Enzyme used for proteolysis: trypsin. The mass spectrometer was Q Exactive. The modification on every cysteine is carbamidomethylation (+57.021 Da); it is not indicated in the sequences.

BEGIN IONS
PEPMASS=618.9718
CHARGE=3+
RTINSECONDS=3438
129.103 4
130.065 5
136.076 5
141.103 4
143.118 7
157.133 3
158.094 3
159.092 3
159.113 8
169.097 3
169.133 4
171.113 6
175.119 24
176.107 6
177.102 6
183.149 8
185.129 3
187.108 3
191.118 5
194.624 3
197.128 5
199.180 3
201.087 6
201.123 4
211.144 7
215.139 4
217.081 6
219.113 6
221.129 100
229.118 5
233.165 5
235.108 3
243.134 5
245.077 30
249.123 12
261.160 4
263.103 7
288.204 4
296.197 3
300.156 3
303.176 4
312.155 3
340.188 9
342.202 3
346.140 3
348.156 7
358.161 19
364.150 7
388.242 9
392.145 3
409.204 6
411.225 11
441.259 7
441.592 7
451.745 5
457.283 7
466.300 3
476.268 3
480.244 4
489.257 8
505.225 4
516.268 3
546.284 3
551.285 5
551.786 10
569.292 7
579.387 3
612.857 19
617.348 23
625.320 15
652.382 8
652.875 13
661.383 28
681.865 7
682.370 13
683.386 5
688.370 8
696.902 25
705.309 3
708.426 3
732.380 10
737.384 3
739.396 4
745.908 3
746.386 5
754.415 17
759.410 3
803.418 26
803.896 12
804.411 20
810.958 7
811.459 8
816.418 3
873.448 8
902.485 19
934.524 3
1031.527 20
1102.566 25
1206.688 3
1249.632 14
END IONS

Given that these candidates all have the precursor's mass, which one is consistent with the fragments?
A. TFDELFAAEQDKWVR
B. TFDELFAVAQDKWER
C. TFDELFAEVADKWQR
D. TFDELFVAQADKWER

Select C (TFDELFAEVADKWQR). Matching the b and y ions to the spectrum gives 12 for A, 12 for B, 19 for C and 11 for D.

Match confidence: 0.99
Identified fragments: {"internal VA-CO": 143.118, "y_1-NH3+": 158.094, "Imm-W": 159.092, "internal VA": 171.113, "y_1+": 175.119, "internal FA-CO": 191.118, "internal AE": 201.087, "internal EV-CO": 201.123, "internal EL-CO": 215.139, "internal DE-CO": 217.081, "internal FA": 219.113, "a_2+": 221.129, "internal EV": 229.118, "internal LF-CO": 233.165, "internal FD-CO": 235.108, "internal EL": 243.134, "internal DE": 245.077, "b_2+": 249.123, "internal LF": 261.160, "internal FD": 263.103, "internal AEV": 300.156, "y_2+": 303.176, "b_3-H2O+": 346.140, "internal FAE": 348.156, "internal DEL": 358.161, "b_3+": 364.150, "internal FDE": 392.145, "y_7++": 451.745, "y_3+": 489.257, "y_8++": 516.268, "y_9++": 551.786, "y_4+": 617.348, "y_10++": 625.320, "y_11++": 681.865, "y_5+": 732.380, "y_12-H2O++": 737.384, "y_12++": 746.386, "y_6+": 803.418, "y_13++": 803.896, "y_7+": 902.485, "y_8+": 1031.527, "y_9+": 1102.566, "y_10+": 1249.632}